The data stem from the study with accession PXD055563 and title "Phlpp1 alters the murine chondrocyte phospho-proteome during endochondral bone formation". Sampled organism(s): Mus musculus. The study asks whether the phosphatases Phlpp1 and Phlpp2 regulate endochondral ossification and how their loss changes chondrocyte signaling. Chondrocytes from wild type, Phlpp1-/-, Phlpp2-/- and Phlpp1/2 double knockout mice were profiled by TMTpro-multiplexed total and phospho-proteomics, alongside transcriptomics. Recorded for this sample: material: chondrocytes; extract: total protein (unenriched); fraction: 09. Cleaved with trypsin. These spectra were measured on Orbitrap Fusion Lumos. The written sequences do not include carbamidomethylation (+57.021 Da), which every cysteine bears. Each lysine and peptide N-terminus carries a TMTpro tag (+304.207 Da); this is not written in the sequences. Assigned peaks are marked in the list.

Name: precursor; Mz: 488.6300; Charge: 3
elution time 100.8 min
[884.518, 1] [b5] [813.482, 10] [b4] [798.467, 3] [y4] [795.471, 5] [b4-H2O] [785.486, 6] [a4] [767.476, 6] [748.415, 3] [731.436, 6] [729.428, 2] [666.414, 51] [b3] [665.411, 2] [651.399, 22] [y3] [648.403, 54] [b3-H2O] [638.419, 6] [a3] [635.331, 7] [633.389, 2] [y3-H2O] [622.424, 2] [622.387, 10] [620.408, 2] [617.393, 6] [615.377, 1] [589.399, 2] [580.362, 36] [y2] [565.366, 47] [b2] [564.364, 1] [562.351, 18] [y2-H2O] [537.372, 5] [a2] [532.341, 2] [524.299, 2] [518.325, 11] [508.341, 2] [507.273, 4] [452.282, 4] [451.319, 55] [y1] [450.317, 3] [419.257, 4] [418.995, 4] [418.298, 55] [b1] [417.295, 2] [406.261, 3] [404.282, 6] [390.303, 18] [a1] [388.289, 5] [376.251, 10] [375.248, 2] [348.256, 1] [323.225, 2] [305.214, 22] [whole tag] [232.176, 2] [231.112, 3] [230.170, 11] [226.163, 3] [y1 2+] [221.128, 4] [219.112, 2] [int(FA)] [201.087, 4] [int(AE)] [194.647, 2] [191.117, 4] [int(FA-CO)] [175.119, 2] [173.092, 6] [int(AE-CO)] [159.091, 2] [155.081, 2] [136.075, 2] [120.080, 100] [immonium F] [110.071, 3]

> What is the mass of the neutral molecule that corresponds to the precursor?
M = (m/z − 1.00728) × 3 = 1462.868 Da.

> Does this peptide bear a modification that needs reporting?
Nope.

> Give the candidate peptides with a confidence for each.
* IFTFAEK 99%

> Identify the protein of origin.
Tyrosine--tRNA ligase, cytoplasmic (Yars1, Q91WQ3), residues 191 to 197.

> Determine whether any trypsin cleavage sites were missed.
None were missed.

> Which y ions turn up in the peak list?
y1, y2, y3 and y4.